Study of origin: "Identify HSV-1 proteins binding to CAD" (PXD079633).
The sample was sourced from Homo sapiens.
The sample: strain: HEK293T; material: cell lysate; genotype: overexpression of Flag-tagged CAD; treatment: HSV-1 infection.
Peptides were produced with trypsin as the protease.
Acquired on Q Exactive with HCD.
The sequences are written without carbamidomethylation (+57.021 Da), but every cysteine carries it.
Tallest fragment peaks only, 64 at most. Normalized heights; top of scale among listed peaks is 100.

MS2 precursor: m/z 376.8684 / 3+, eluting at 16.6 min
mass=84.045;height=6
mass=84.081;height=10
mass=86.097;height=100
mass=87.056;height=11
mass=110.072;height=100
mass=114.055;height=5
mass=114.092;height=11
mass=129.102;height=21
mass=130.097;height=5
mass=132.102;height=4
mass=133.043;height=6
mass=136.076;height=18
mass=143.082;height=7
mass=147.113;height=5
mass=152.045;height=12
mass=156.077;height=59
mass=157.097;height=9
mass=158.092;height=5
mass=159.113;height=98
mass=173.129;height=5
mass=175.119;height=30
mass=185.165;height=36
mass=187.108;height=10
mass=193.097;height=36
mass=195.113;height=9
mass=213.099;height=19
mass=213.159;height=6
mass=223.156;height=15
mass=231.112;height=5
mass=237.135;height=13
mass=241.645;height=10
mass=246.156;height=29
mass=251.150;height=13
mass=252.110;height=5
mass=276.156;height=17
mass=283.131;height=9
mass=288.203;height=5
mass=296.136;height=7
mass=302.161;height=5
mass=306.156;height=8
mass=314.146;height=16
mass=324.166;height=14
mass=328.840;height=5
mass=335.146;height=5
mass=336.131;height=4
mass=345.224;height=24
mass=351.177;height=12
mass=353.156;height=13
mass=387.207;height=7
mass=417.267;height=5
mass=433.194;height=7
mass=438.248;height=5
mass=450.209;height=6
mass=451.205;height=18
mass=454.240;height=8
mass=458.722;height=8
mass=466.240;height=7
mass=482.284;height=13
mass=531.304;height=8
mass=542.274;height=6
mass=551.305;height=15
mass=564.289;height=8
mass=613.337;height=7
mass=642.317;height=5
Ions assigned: 156.08: y1 +H; 213.10: y2 +G; 314.15: y3 +T; 451.21: y4 +H; 564.29: y5 +I; 351.18: y6++ +H; 458.72: y8++ +TN; 213.16: b2 +VL; 296.14: y3-H2O; 433.19: y4-H2O; 450.21: y8-NH3++; 185.17: a2; 335.15: internal TNH-H2O; 353.16: internal TNH; 466.24: internal LTNH; 86.10: immonium L/I; 87.06: immonium N; 110.07: immonium H
Peptide call: VLTNHIHTGH - firm, 99%
PTMs: none; Molecular formula: C49H77N17O14; Calculated mass: 1127.5836 Da; Mass error: -0.2 ppm; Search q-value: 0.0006; Protein match: Protein arginine N-methyltransferase 5 (PRMT5, O14744); Position in protein: 137-146; Neutral mass: 1127.583 Da; Specificity: one end was not made by the enzyme; Residues whose order the peaks leave open: V1-L2, T3-N4